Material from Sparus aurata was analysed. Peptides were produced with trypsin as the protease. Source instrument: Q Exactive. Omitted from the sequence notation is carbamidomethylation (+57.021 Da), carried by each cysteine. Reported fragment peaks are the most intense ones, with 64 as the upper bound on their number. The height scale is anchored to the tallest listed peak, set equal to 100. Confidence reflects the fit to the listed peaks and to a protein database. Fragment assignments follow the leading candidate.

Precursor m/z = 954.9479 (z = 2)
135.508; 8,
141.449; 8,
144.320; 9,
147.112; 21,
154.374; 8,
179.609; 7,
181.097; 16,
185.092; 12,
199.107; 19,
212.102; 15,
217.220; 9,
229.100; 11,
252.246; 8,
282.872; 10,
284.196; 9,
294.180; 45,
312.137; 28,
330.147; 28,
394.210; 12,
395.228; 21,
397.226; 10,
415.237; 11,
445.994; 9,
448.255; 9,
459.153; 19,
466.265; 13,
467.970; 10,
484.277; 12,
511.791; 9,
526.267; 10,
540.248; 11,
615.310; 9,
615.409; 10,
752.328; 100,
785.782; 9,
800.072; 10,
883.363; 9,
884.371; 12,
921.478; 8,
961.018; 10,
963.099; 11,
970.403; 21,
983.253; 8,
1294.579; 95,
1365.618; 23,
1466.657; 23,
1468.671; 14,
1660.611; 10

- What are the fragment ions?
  {"y1": 147.11, "y2": 294.18, "y4": 540.25, "y6": 752.33, "y7": 883.36, "y8": 970.40, "y11": 1294.58, "y12": 1365.62, "y13": 1466.66, "b2": 229.10, "b3": 330.15, "b6": 615.31, "b3-H2O": 312.14, "b5-H2O": 526.27, "b9-H2O": 921.48, "internal-PT-H2O": 181.10, "internal-PT": 199.11, "internal-PN": 212.10, "internal-PDMD": 459.15, "internal-PTITA": 484.28}

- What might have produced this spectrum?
  MPTITAPNISMPDMDFK
P(correct): 99%

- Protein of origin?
  AHNAK nucleoprotein (AHNAK, A0A671VWS5), residues 1326 to 1342.

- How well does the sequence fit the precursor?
  m/z (calc) = 954.9488; error = -1.0 ppm.